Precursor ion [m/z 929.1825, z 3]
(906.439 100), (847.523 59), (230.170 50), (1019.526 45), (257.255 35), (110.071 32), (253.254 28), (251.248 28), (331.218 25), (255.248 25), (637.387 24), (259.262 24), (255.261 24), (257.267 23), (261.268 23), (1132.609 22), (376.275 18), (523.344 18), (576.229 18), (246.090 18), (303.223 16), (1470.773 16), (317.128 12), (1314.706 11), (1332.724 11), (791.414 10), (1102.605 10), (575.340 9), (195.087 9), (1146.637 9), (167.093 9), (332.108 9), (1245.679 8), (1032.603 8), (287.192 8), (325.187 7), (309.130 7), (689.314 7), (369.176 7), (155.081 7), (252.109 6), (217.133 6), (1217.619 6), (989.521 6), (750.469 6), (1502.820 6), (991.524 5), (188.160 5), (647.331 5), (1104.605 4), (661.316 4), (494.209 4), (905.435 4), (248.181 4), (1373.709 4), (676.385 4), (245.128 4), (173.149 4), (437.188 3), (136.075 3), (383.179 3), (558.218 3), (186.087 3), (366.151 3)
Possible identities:
1. [TMT6plex]-TPFTDDIILSIGHNGQPLNFK[TMT6plex]	0.99
Elemental formula: C122[13C]8H203N29[15N]2O36 | Theoretical neutral mass: 2784.5216 Da | Matched intensity: 62% | Bond coverage: 16 of 20 | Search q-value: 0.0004 | Precursor neutral mass: 2784.526 Da | Stretches of unproven order: P2-F3, L9-S10, I11-G12, G15-Q16
Labelled peaks:
110.071 → immonium H
167.093 → int(GH-CO)
186.087 → int(GQ)
195.087 → int(GH)
217.133 → int(PF-CO)
230.170 → intact tag
245.128 → int(PF)
252.109 → int(HN)
303.223 → a1
309.130 → int(GHN)
325.187 → int(PLN)
331.218 → b1
332.108 → int(TDD)
366.151 → int(GHNG)
376.275 → y1
437.188 → int(HNGQ)
523.344 → y2
575.340 → b3
576.229 → int(PFTDD)
637.387 → y3
676.385 → b4
689.314 → int(PFTDDI)
750.469 → y4
791.414 → b5
847.523 → y5
906.439 → b6
991.524 → a7
1019.526 → b7
1032.603 → y7
1132.609 → b8
1146.637 → y8
1314.706 → b10-H2O
1332.724 → b10
1502.820 → b12

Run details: Origin (species): Mytilus galloprovincialis. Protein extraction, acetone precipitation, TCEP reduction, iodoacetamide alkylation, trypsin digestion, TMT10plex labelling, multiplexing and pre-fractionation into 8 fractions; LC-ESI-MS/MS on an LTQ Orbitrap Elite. The digesting enzyme was trypsin. The mass spectrometer used for acquisition was LTQ Orbitrap Elite.